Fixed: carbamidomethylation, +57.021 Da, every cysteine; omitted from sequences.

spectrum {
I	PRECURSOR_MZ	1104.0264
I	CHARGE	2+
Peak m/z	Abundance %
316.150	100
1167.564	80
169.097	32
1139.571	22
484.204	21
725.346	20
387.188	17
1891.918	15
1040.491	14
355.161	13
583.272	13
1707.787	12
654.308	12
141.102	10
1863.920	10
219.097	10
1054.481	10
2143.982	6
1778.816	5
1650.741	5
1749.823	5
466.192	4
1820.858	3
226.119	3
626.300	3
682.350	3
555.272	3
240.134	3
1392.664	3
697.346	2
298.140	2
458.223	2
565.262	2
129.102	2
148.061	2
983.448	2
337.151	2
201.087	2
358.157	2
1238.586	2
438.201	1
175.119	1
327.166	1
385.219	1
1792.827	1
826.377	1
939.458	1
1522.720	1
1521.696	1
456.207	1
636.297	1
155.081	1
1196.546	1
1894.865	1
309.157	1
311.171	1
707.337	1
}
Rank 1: LDRPAEGDEAIPGAEEVAAPAE (almost certain)
Theoretical neutral mass: 2206.0390 Da
Precursor mass error: -0.3 ppm
Cleavages seen: 13 of 21
Protein: Small ribosomal subunit protein eS1 (LOC100826559, I1HW94)
Taxon: Brachypodium distachyon
Precursor neutral mass: 2206.038 Da
Residues the ladder does not order: L1-R3, P4-E6, G7-E9, P12-A14
Peak assignments:
141.10 → PA-CO internal
148.06 → y1
155.08 → PG internal
169.10 → PA internal
201.09 → y2-H2O
219.10 → y2
226.12 → PGA internal
240.13 → AAP internal
298.14 → y3-H2O
311.17 → AAPA internal
316.15 → y3
355.16 → PAEG internal
358.16 → EEV internal
385.22 → b3
387.19 → y4
458.22 → y5
484.20 → PGAEE internal
583.27 → PGAEEV internal
682.35 → b6
983.45 → b9
1040.49 → y11
1054.48 → b10
1139.57 → a11
1167.56 → b11
1392.66 → b14
1521.70 → b15
1650.74 → b16
1707.79 → y18-H2O
1749.82 → b17
1820.86 → b18
1891.92 → b19

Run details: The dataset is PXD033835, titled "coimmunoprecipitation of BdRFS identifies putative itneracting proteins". The sample was obtained from Brachypodium distachyon. Recorded for this sample: material: leaf; health: healthy; extract: co-immunoprecipitation eluate, in-gel trypsin digest. Digestion: trypsin. Acquisition was done on Q Exactive HF. The peak lists were processed by MaxQuant, which moves fragments of known charge to their 1+ m/z.